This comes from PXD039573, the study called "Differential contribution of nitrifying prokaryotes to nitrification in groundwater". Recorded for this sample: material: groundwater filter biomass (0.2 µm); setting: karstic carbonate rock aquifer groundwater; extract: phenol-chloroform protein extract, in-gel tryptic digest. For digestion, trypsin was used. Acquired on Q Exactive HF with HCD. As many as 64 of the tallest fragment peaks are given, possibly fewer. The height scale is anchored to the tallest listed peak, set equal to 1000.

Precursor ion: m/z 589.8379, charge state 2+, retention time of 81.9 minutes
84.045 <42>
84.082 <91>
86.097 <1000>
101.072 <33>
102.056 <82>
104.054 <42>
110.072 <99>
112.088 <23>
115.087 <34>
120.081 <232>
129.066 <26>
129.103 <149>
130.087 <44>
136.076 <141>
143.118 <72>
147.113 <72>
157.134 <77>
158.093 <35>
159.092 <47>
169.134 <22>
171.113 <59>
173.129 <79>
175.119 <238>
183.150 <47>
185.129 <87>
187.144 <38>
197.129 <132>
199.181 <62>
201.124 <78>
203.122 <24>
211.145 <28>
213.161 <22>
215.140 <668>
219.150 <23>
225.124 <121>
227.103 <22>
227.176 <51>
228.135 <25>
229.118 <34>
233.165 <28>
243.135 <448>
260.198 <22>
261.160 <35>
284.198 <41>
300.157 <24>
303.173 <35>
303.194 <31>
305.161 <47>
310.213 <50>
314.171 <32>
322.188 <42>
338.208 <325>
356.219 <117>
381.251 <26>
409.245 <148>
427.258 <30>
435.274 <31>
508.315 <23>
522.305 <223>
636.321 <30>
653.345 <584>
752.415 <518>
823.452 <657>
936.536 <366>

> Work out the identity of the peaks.
- imm E-H2O, 84.045
- imm L/I, 86.097
- a1+, 102.056
- imm M, 104.054
- imm R-NH3, 112.088
- imm F, 120.081
- internal-AV-CO, 143.118
- internal-LA-CO, 157.134
- y1-NH3+, 158.093
- internal-AV, 171.113
- internal-SL-CO, 173.129
- y1+, 175.119
- internal-LA, 185.129
- internal-LL-CO, 199.181
- internal-SL, 201.124
- a2+, 215.140
- b2-H2O+, 225.124
- internal-LL, 227.176
- internal-LF-CO, 233.165
- b2+, 243.135
- internal-LF, 261.160
- internal-LAV, 284.198
- y2-NH3+, 305.161
- y2+, 322.188
- b3-H2O+, 338.208
- b3+, 356.219
- b4-H2O+, 409.245
- b4+, 427.258
- y3+, 435.274
- b5-H2O+, 508.315
- y4+, 522.305
- y5-NH3+, 636.321
- y5+, 653.345
- y6+, 752.415
- y7+, 823.452
- y8+, 936.536

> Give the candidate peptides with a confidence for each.
ELLAVMSLFR [99%]